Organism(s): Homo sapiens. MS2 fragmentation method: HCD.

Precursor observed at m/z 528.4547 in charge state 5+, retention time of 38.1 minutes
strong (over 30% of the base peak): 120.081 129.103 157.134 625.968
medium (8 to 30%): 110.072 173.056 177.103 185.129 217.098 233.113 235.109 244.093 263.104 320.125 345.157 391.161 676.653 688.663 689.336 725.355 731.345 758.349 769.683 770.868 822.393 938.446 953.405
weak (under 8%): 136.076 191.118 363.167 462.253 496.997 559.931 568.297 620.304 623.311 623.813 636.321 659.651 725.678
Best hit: AIFDGASTPTHHLSLHSDDSSTKVD
Reliability: near certain, 99%
Precursor error: +2.4 ppm
Share of listed intensity explained: 68%
Bond coverage: 12 of 24
Source protein: Cerebral cavernous malformations 2 protein (CCM2, Q9BSQ5)
Taxon: Homo sapiens
Observed mass: 2637.237 Da
Order not shown by the fragments: A1-I2, G5-A6, P9-T10, H12-H16, S17-D19, T22-K23, V24-D25
Explained peaks:
y2 233.113
y4 462.253
y6 636.321
y9 953.405
y14++ 770.868
y15+++ 559.931
y17++ 938.446
y17+++ 625.968
y18+++ 659.651
y19+++ 688.663
y21+++ 731.345
y22+++ 769.683
b2 185.129
a2 157.134
int DG 173.056
int FD-CO 235.109
int DGA 244.093
int FD 263.104
int FDG 320.125
int FDGA 391.161
imm(H) 110.072
imm(F) 120.081